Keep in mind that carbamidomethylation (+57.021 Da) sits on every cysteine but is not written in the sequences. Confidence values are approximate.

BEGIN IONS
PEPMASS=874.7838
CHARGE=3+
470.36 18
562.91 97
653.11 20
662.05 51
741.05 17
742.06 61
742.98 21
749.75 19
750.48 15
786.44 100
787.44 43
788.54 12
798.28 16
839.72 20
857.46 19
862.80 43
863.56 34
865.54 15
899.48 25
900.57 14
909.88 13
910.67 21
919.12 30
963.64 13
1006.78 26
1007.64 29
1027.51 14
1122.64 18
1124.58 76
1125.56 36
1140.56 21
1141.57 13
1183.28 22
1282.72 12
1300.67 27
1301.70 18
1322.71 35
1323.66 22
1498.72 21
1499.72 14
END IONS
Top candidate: EKPTQLGCLLCPTPQLPLSQGER (prob. 0.90)
Precursor error: -0.4 ppm; Explained intensity: 77%; Bond coverage: 7 of 22; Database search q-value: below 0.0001; Order not shown by the fragments: E1-K2, P3-L6, G7-L10, P12-T13, P14-Q15, P17-R23
Fragment matches: 562.91 is y10(2+) | 662.05 is y12(2+) | 741.05 is b13-H2O(2+) | 742.06 is y13(2+) | 749.75 is b13(2+) | 786.44 is y7 | 787.44 is y7 13C | 798.28 is y14(2+) or b14(2+) | 862.80 is b15(2+) | 899.48 is y8 | 900.57 is y8 13C | 909.88 is b16-H2O(2+) | 919.12 is b16(2+) | 963.64 is y17(2+) | 1027.51 is y9 or b9 | 1122.64 is b20-H2O(2+) or b10-H2O | 1124.58 is y10 | 1125.56 is y10 13C | 1140.56 is b10 | 1141.57 is b10 13C | 1183.28 is y21(2+) | 1300.67 is b11 | 1301.70 is b11 13C | 1322.71 is y12 | 1323.66 is y12 13C | 1498.72 is b13 | 1499.72 is b13 13C

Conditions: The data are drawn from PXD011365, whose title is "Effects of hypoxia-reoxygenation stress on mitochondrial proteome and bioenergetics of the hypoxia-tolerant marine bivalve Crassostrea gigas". The sample under study is from Magallana gigas. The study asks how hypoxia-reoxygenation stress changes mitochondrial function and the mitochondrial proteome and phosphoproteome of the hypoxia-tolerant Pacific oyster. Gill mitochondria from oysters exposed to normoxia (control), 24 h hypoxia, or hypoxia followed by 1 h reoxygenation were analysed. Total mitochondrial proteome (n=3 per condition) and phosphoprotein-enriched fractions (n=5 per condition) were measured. Recorded for this sample: material: gill mitochondria; extract: phosphoprotein-enriched mitochondrial proteins. Digestion protease: trypsin. Fragment m/z values are accurate only to about 0.5.